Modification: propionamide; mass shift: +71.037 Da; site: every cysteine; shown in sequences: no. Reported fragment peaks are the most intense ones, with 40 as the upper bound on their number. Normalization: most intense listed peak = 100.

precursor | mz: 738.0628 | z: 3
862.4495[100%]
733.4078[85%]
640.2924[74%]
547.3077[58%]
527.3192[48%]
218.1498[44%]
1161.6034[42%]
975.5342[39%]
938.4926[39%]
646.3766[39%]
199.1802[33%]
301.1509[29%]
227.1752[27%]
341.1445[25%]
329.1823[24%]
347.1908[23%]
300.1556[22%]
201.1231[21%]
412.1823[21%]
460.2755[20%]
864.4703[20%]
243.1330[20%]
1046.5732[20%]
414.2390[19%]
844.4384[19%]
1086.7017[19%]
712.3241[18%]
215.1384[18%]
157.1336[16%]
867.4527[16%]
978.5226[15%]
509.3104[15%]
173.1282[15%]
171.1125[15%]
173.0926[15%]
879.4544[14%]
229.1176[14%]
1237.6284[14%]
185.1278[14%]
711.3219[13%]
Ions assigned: none
Peptide matches: no peptide assigned

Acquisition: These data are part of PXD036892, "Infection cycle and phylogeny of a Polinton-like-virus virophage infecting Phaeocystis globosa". Recorded for this sample: method: Q Exactive HF. Proteolytic enzyme: trypsin. Fragmentation type: HCD.